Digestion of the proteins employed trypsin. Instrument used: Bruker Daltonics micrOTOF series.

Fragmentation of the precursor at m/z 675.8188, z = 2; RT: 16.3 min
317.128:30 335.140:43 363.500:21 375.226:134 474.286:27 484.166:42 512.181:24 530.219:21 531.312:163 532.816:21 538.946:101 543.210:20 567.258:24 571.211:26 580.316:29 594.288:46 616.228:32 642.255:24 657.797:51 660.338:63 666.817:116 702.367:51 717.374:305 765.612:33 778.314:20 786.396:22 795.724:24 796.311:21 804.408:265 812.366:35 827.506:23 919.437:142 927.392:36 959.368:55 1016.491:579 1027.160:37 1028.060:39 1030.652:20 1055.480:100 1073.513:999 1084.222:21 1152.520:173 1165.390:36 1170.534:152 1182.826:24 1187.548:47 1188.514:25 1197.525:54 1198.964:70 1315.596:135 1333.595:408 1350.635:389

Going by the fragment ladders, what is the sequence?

The neutral mass of the precursor (m/z 675.8188, 2+) is 1349.623 Da.

The y series goes from the C-terminus, and its starting value is water plus a proton (19.018):
y? 375.226: +356.208 = residues not identified by this step
y? 474.286: +99.060 = V
y? 531.312: +57.026 = G
y? 717.374: +186.062 = a mass that would fit W, or A + D, or E + G
y? 804.408: +87.034 = S
y? 919.437: +115.029 = D
y? 1016.491: +97.054 = P
y? 1073.513: +57.022 = G
y? 1187.548: +114.035 = N
Last y ion to whole peptide (MH+): 163.08 = Y

Sequence with mass gaps: YNGPDS[gap 186.062]GV[gap 356.208].

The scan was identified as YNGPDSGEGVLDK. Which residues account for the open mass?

186.062: GE, 186.064 by calculation
356.208: LDK, 356.206 by calculation
The peptide's calculated mass is 1349.610 Da.

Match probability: 99%
Ions assigned: b3-H2O (317.128) | b3 (335.140) | y3 (375.226) | y4 (474.286) | y5 (531.312) | y12++ (594.288) | b6-H2O (616.228) | p-H2O++ (666.817) | y7 (717.374) | y8-H2O (786.396) | y8 (804.408) | y9 (919.437) | b10-NH3 (959.368) | y10 (1016.491) | y11-H2O (1055.480) | y11 (1073.513) | y12-NH3 (1170.534) | y12 (1187.548)